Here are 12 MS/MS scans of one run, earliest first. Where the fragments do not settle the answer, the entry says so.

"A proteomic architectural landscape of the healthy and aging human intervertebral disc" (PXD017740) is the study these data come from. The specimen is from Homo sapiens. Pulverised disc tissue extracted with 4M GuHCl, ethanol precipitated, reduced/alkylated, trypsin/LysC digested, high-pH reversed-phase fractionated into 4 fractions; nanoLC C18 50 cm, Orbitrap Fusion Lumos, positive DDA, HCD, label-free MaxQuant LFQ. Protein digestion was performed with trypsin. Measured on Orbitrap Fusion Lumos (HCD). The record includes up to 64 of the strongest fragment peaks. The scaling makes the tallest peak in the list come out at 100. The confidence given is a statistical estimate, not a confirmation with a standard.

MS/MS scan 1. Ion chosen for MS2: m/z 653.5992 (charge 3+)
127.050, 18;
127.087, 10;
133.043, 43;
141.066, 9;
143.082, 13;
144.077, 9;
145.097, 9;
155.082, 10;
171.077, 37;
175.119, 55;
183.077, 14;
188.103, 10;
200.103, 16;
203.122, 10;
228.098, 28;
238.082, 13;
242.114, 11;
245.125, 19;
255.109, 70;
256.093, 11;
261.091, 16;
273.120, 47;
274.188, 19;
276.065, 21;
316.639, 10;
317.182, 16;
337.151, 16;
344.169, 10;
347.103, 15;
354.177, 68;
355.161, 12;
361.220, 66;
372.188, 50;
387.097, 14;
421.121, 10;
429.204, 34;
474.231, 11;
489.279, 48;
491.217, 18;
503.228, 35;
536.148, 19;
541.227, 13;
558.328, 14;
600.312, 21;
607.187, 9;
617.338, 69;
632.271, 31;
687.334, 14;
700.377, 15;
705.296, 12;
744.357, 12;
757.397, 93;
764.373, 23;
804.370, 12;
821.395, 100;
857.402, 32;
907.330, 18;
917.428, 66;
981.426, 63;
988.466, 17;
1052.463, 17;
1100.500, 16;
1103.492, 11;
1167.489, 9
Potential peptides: {"[Carbamidomethyl]-NTVMEC[Carbamidomethyl]DAC[Carbamidomethyl]GM[Oxidation]QQSVR": "75%"}
Peak labels: 175.12 y1, 274.19 y2, 361.22 y3, 489.28 y4, 617.34 y5, 764.37 y6, 821.40 y7, 981.43 y8, 491.22 y8²⁺, 1052.46 y9, 1167.49 y10, 273.12 b2, 372.19 b3, 503.23 b4, 632.27 b5, 907.33 b7, 600.31 y5-NH3, 700.38 y6-CH4SO, 757.40 y7-CH4SO, 804.37 y7-NH3, 917.43 y8-CH4SO, 988.47 y9-CH4SO, 1103.49 y10-CH4SO, 255.11 b2-H2O, 256.09 b2-NH3, 354.18 b3-H2O, 355.16 b3-NH3, 144.08 a1, 245.13 a2, 261.09 internal ME, 276.07 internal C[Carbamidomethyl]D, 347.10 internal C[Carbamidomethyl]DA, 421.12 internal MEC[Carbamidomethyl], 536.15 internal MEC[Carbamidomethyl]D, 133.04 immonium C(cam)

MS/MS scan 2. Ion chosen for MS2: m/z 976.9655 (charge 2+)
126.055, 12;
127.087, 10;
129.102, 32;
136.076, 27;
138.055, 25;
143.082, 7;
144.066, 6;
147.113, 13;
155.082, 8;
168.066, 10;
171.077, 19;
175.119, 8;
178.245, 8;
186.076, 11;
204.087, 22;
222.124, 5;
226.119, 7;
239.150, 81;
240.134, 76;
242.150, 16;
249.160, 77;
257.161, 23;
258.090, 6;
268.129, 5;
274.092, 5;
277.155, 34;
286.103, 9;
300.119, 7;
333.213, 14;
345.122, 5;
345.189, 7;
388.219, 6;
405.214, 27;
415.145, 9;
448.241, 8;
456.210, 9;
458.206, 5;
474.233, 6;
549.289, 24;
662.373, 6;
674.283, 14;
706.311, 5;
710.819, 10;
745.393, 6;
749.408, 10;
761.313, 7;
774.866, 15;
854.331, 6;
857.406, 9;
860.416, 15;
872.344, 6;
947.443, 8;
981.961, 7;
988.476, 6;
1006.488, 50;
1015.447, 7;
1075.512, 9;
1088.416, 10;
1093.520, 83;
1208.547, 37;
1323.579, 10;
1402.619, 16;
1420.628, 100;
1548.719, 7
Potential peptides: {"YIQKPDN[Deamidated]SPC[Carbamidomethyl]SITDSVK": "99%"}
Modifications: deamidation on N7 and carbamidomethylation on C10; Formula: C83H133N21O31S; Matched intensity: 65%; Bonds covered: 13 of 16
Peak labels: 147.11 y1, 333.21 y3, 448.24 y4, 549.29 y5, 662.37 y6, 749.41 y7, 1006.49 y9, 1093.52 y10, 1208.55 y11, 1323.58 y12, 1420.63 y13, 710.82 y13²⁺, 1548.72 y14, 774.87 y14²⁺, 277.16 b2, 405.21 b3, 745.39 b6, 860.42 b7, 947.44 b8, 474.23 b8²⁺, 129.10 y1-H2O, 988.48 y9-H2O, 1075.51 y10-H2O, 1402.62 y13-H2O, 249.16 a2, 242.15 internal IQ, 257.16 internal QK, 258.09 internal PC[Carbamidomethyl], 300.12 internal N[Deamidated]SP, 345.12 internal SPC[Carbamidomethyl], 415.15 internal PDN[Deamidated]S, 456.21 internal KPDN[Deamidated], 458.21 internal PC[Carbamidomethyl]SI, 674.28 internal PC[Carbamidomethyl]SITD, 136.08 immonium Y

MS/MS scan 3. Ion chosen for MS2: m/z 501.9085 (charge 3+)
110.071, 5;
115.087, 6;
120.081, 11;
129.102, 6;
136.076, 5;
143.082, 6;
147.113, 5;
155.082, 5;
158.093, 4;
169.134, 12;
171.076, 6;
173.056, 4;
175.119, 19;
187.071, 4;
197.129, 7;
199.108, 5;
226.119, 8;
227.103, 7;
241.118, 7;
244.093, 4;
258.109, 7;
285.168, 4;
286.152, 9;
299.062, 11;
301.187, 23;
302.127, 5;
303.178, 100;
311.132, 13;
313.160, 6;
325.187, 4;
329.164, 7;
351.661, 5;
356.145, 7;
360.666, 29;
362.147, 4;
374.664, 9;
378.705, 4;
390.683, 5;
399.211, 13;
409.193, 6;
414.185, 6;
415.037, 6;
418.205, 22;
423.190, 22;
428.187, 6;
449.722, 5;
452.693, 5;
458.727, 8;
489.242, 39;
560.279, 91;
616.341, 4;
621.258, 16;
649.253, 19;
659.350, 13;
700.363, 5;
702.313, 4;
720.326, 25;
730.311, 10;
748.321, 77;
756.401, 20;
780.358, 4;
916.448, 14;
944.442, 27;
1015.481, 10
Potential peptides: {"DGQPQVVPVAADQR and an aluminium ion in place of three protons (+23.958 Da), position not fixed by the fragments": "90%"}
Peak labels: 175.12 y1, 303.18 y2, 418.21 y3, 489.24 y4, 560.28 y5, 659.35 y6, 756.40 y7, 378.71 y7²⁺, 649.25 b6, 748.32 b7, 944.44 b9, 1015.48 b10, 158.09 y1-NH3, 285.17 y2-H2O, 286.15 y2-NH3, 730.31 b7-H2O, 621.26 a6, 720.33 a7, 916.45 a9, 115.09 internal AA-CO, 143.08 internal AA, 169.13 internal VP-CO, 187.07 internal AD, 197.13 internal VP, 226.12 internal QP, 244.09 internal DQ, 258.11 internal AAD, 325.19 internal PQV

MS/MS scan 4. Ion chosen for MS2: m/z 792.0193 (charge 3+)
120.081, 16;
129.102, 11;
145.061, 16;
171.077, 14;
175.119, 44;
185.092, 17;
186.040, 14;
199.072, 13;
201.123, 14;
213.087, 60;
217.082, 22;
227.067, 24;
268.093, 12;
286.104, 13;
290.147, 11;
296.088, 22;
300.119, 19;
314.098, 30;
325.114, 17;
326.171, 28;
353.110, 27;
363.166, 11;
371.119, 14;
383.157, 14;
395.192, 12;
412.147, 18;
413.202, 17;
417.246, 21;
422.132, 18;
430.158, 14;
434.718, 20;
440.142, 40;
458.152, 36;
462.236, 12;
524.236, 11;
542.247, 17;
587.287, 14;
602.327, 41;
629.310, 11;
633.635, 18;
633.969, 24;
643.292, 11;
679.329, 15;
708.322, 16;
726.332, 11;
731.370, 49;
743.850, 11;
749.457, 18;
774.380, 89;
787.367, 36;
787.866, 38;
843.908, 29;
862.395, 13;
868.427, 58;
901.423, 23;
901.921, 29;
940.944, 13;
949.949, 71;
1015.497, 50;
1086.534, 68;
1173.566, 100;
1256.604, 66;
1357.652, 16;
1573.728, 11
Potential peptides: {"EDSGSPDLSETT[Dehydrated]SAFHEANLER": "85%"}
Modifications: dehydration on T12; Formula: C98H148N28O41; Matched intensity: 71%; Bonds covered: 15 of 21
Peak labels: 175.12 y1, 417.25 y3, 602.33 y5, 731.37 y6, 868.43 y7, 434.72 y7²⁺, 1015.50 y8, 1086.53 y9, 1173.57 y10, 587.29 y10²⁺, 1256.60 y11, 1357.65 y12, 679.33 y12²⁺, 743.85 y13²⁺, 1573.73 y14, 787.37 y14²⁺, 843.91 y15²⁺, 901.42 y16²⁺, 949.95 y17²⁺, 940.94 y17-H2O²⁺, 227.07 b2-H2O, 314.10 b3-H2O, 371.12 b4-H2O, 458.15 b5-H2O, 217.08 a2, 145.06 internal SG, 171.08 internal T[Dehydrated]S, 185.09 internal SP, 201.12 internal LS, 213.09 internal PD, 300.12 internal SPD, 326.17 internal PDL, 413.20 internal SPDL, 542.25 internal PDLSE, 643.29 internal PDLSET, 120.08 immonium F, 787.87 y14²⁺ isotope, 901.92 y16²⁺ isotope

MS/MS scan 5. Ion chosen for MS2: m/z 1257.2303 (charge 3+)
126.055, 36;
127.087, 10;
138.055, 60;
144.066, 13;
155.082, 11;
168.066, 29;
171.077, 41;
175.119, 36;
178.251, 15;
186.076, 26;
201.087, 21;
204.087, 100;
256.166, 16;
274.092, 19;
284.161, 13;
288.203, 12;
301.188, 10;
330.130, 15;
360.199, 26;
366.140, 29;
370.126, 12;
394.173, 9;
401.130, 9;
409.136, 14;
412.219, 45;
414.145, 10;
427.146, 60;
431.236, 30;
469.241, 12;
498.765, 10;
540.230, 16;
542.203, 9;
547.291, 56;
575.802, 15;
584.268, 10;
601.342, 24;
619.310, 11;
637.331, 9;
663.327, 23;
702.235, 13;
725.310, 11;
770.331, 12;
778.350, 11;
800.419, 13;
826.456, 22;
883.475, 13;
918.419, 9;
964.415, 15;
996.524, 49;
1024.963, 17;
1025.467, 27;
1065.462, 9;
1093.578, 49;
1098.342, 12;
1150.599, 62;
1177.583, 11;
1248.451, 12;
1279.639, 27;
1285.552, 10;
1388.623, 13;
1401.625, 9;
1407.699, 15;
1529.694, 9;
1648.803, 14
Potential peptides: {"AEELDLQSTEITGEEELGSREDSPM[Oxidation]SPSDTQDQK with an M+2 precursor": "50%", "AEELDLQSTEITGEEELGSREDSP[Oxidation]MSPSDTQDQK with an M+2 precursor": "5%"}
Too few site-determining ions to place the modification firmly.
Peak labels under the best match: 619.31 y5, 918.42 y8, 201.09 b2, 330.13 b3, 540.23 b5-H2O

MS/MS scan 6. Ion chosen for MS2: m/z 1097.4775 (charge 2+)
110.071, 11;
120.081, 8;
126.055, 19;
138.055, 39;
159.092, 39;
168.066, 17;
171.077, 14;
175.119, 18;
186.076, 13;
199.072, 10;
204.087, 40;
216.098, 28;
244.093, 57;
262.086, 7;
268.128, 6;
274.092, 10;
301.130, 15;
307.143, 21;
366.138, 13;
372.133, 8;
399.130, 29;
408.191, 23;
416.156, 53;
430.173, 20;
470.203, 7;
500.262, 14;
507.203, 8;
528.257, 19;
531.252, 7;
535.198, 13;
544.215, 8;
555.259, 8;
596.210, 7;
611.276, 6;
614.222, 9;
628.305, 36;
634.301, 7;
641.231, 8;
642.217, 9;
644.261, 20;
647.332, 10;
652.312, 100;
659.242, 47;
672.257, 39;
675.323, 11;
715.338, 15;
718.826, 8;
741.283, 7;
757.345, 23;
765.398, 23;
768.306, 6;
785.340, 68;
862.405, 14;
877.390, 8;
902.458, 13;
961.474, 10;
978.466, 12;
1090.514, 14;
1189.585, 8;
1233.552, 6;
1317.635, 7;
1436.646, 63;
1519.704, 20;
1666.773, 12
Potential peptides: {"[Carbamidomethyl]-GEWNDVPC[Carbamidomethyl]NYHLPFTC[Carbamidomethyl]K": "60%", "GE[Carbamidomethyl]WNDVPC[Carbamidomethyl]NYHLPFTC[Carbamidomethyl]K": "10%"}
Too few site-determining ions to place the modification firmly.
Peak labels under the best match: 307.14 y2, 408.19 y3, 555.26 y4, 652.31 y5, 765.40 y6, 902.46 y7, 1436.65 y11, 718.83 y11²⁺, 244.09 b2, 430.17 b3, 544.22 b4, 659.24 b5, 634.30 y5-H2O, 641.23 b5-H2O, 642.22 b5-NH3, 741.28 b6-NH3, 216.10 a2, 262.09 internal TC[Carbamidomethyl], 301.13 internal WN, 372.13 internal PC[Carbamidomethyl]N, 416.16 internal WND, 528.26 internal NYHL, 535.20 internal PC[Carbamidomethyl]NY, 672.26 internal PC[Carbamidomethyl]NYH, 785.34 internal PC[Carbamidomethyl]NYHL, 110.07 immonium H, 120.08 immonium F, 159.09 immonium W

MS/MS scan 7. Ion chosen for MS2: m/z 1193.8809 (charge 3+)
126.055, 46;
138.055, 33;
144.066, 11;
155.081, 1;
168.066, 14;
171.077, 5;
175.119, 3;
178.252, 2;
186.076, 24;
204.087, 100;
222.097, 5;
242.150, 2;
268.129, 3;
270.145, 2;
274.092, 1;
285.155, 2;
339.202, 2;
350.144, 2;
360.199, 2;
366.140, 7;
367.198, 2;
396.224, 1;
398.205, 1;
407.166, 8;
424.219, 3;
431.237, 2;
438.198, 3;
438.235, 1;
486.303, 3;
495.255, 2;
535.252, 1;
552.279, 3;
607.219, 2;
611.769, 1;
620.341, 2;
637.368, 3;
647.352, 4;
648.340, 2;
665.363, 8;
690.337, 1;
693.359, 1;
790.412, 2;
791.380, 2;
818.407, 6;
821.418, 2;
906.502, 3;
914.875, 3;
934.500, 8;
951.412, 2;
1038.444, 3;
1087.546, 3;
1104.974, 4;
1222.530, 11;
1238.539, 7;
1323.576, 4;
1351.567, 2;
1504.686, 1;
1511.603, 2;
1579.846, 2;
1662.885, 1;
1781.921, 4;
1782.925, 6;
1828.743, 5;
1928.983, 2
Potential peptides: {"GP[Oxidation]PGVAGIP[Oxidation]GVP[Oxidation]GPP[Oxidation]GP[Oxidation]PGLP[Oxidation]GFC[Carbamidomethyl]EP[Oxidation]ASC[Carbamidomethyl]TMQAGQR": "40%"}
Peak labels: 175.12 y1, 360.20 y3, 431.24 y4, 690.34 y6, 791.38 y7, 951.41 y8, 1038.44 y9, 1222.53 y11, 611.77 y11²⁺, 1351.57 y12, 1511.60 y13, 1828.74 y16, 914.88 y16²⁺, 1104.97 y20²⁺, 1238.54 y23²⁺, 1323.58 y25²⁺, 171.08 b2, 268.13 b3, 424.22 b5, 495.26 b6, 552.28 b7, 665.36 b8, 934.50 b11, 647.35 b8-H2O, 396.22 a5, 637.37 a8, 906.50 a11, 242.15 internal AGI, 270.15 internal P[Oxidation]GV, 285.16 internal GVAG, 367.20 internal P[Oxidation]PGV, 438.20 internal P[Oxidation]GPP[Oxidation]G, 438.24 internal P[Oxidation]PGVA, 535.25 internal PP[Oxidation]GP[Oxidation]PG, 607.22 internal P[Oxidation]GFC[Carbamidomethyl]E

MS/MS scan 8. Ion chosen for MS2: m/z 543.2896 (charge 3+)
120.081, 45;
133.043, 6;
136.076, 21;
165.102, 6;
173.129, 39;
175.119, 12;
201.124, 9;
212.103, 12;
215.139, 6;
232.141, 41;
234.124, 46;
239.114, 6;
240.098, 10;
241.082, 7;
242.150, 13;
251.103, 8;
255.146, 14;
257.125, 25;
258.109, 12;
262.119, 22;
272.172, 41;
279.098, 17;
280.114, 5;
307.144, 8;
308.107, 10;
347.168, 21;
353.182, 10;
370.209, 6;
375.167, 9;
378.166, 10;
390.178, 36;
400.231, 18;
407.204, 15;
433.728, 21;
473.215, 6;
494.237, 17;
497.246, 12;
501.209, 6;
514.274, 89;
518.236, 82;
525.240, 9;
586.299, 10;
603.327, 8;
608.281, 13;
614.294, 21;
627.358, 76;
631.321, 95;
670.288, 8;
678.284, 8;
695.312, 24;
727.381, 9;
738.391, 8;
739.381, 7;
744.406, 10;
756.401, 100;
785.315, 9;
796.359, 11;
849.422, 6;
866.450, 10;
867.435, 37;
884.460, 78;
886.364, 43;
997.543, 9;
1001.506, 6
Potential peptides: {"[Carbamidomethyl]-GFQQLLQELNQPR": "70%"}
Peak labels: 175.12 y1, 272.17 y2, 400.23 y3, 514.27 y4, 627.36 y5, 756.40 y6, 884.46 y7, 997.54 y8, 262.12 b2, 390.18 b3, 518.24 b4, 631.32 b5, 744.41 b6, 1001.51 b8, 255.15 y2-NH3, 497.25 y4-NH3, 738.39 y6-H2O, 739.38 y6-NH3, 866.45 y7-H2O, 867.44 y7-NH3, 433.73 y7-H2O²⁺, 501.21 b4-NH3, 614.29 b5-NH3, 727.38 b6-NH3, 234.12 a2, 603.33 a5, 240.10 internal QE-H2O, 242.15 internal QL, 257.13 internal QQ, 258.11 internal QE, 370.21 internal QQL, 120.08 immonium F

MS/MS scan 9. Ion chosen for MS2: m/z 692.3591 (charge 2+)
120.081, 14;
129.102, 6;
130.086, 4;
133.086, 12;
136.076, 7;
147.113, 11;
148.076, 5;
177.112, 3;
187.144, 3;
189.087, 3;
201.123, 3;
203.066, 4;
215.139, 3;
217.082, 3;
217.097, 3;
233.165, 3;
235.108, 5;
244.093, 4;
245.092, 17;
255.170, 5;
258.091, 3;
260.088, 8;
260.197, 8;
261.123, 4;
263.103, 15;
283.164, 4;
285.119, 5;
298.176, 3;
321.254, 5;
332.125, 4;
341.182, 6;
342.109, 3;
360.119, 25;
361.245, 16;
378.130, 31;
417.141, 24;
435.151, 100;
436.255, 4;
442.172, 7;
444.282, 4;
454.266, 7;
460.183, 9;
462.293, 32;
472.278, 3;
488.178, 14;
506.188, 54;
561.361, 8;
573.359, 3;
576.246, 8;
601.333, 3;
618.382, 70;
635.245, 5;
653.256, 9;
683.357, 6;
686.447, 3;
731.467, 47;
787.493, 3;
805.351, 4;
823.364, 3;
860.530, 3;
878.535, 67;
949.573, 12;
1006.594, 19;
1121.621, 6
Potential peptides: {"[Formyl]-FSDGAFLGVTTLK": "70%", "FS[Formyl]DGAFLGVTTLK": "20%"}
Too few site-determining ions to place the modification firmly.
Peak labels under the best match: 147.11 y1, 260.20 y2, 361.25 y3, 462.29 y4, 561.36 y5, 618.38 y6, 731.47 y7, 878.54 y8, 949.57 y9, 1006.59 y10, 1121.62 y11, 263.10 b2, 378.13 b3, 435.15 b4, 506.19 b5, 653.26 b6, 823.36 b8, 129.10 y1-H2O, 130.09 y1-NH3, 444.28 y4-H2O, 860.53 y8-H2O, 245.09 b2-H2O, 360.12 b3-H2O, 417.14 b4-H2O, 488.18 b5-H2O, 635.25 b6-H2O, 805.35 b8-H2O, 148.08 a1, 235.11 a2, 683.36 precursor-H2O²⁺, 187.14 internal TL-CO, 201.12 internal VT, 203.07 internal SD, 215.14 internal TL, 244.09 internal DGA, 260.09 internal SDG, 120.08 immonium F

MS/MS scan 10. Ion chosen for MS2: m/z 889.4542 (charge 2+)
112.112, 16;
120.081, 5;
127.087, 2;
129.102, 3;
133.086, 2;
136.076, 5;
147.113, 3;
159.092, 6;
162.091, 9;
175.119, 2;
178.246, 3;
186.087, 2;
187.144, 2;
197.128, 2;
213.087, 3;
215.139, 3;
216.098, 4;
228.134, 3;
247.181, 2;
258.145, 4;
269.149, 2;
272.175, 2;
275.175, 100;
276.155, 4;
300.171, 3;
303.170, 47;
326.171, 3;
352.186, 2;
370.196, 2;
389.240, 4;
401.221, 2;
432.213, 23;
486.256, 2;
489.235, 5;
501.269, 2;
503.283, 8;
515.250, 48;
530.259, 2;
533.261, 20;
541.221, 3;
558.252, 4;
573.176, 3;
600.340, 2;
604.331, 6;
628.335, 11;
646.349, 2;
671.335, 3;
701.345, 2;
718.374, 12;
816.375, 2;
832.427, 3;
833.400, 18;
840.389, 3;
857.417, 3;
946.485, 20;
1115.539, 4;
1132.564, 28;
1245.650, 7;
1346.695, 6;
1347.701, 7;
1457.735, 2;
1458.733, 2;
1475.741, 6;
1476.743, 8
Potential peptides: {"[Delta:H(2)C(2)]-YLETLWLDNTNLEK": "85%"}
Modifications: an acetaldehyde adduct on the N-terminus; Matched intensity: 86%; Bonds covered: 12 of 13
Peak labels: 147.11 y1, 276.16 y2, 389.24 y3, 503.28 y4, 604.33 y5, 718.37 y6, 833.40 y7, 946.49 y8, 1132.56 y9, 1245.65 y10, 1346.70 y11, 1475.74 y12, 303.17 b2, 432.21 b3, 533.26 b4, 646.35 b5, 832.43 b6, 129.10 y1-H2O, 258.15 y2-H2O, 486.26 y4-NH3, 701.35 y6-NH3, 816.38 y7-NH3, 1115.54 y9-NH3, 1457.74 y12-H2O, 515.25 b4-H2O, 628.34 b5-H2O, 162.09 a1, 275.18 a2, 187.14 internal TL-CO, 197.13 internal TL-H2O, 215.14 internal TL, 216.10 internal NT, 228.13 internal NL, 272.18 internal LW-CO, 300.17 internal LW, 401.22 internal TLW, 530.26 internal ETLW, 136.08 immonium Y, 159.09 immonium W, 1347.70 y11 isotope, 1458.73 y12-H2O isotope, 1476.74 y12 isotope

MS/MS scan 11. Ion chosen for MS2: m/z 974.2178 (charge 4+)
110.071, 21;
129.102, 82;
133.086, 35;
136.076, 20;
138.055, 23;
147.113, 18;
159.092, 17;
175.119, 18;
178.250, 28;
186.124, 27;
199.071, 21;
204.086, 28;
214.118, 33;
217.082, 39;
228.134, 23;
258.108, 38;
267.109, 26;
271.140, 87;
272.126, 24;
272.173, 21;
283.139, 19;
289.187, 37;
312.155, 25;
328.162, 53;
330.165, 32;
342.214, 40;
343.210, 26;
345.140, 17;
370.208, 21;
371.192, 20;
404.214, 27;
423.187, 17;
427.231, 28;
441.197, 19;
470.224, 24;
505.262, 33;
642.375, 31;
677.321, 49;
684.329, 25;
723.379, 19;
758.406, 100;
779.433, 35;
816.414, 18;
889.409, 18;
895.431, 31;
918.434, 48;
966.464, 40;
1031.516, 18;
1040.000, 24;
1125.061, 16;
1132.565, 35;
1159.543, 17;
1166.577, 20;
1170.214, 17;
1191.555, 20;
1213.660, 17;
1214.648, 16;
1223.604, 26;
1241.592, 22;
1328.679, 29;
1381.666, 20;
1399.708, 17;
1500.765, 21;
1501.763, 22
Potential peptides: {"[Carbamidomethyl]-VGNVQELSELSEQVLETLHDAM[Oxidation]HETLC[Carbamidomethyl]PGVTDAAK": "30%"}
Peak labels: 147.11 y1, 289.19 y3, 404.21 y4, 505.26 y5, 758.41 y8, 918.43 y9, 1031.52 y10, 1132.57 y11, 214.12 b2, 328.16 b3, 427.23 b4, 684.33 b6, 371.19 y8-NH3²⁺, 1166.58 b21-NH3²⁺, 129.10 a1, 186.12 a2, 258.11 internal DAA, 271.14 internal GNV, 312.16 internal ELS-H2O, 330.17 internal ELS, 345.14 internal SEQ, 470.22 internal PGVTD, 110.07 immonium H

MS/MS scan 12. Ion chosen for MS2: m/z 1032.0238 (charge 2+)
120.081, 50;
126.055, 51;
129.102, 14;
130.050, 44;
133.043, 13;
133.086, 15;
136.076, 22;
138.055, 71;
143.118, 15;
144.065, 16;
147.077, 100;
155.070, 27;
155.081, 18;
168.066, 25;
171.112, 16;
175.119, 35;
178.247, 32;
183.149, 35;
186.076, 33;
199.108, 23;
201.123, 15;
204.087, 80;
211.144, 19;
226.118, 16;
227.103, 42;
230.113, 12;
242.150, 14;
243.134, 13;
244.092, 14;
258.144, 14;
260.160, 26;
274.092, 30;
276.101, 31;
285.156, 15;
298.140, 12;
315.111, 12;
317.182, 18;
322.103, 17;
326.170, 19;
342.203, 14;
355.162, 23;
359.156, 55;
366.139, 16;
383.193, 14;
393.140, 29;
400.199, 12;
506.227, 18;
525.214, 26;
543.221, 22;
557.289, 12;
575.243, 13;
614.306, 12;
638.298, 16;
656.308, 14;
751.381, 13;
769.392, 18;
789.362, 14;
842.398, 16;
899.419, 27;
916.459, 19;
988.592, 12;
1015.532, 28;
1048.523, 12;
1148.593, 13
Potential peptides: {"C[Carbamidomethyl]GPIDLLFVLDSSESIGLQ": "99%"}
Modifications: carbamidomethylation on C1; Formula: C91H147N21O31S; Matched intensity: 34%; Bonds covered: 9 of 18
Peak labels: 147.08 y1, 260.16 y2, 317.18 y3, 1048.52 y10, 315.11 b3, 543.22 b5, 656.31 b6, 769.39 b7, 916.46 b8, 1015.53 b9, 130.05 y1-NH3, 242.15 y2-H2O, 243.13 y2-NH3, 525.21 b5-H2O, 638.30 b6-H2O, 751.38 b7-H2O, 133.04 a1, 258.14 internal SIG, 326.17 internal PID, 342.20 internal IDL, 383.19 internal GPID, 120.08 immonium F